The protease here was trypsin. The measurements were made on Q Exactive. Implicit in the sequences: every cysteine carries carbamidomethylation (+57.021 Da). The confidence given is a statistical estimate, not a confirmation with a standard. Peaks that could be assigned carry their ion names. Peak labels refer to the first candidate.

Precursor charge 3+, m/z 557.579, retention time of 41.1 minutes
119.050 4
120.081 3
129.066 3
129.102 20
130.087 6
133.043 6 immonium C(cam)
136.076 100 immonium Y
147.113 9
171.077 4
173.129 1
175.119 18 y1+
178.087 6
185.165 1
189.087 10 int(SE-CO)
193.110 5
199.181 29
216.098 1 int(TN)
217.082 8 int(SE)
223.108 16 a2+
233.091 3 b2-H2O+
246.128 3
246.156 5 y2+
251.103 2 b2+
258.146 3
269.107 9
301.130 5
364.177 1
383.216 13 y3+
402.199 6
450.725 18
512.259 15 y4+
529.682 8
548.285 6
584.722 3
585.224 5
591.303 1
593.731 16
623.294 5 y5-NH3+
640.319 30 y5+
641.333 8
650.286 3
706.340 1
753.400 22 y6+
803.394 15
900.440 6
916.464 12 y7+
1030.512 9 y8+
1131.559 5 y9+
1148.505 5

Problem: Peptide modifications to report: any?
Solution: Negative.

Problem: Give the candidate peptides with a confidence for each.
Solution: YSECTNYLQEHAR
Certainty: very high

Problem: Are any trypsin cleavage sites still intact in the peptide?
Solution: No.

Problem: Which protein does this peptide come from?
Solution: ZFYVE26-like TPR repeats domain-containing protein (C24_LOCUS8816, A0A5S9X165), residues 2095 to 2107 (other genes whose proteins hold it: 5).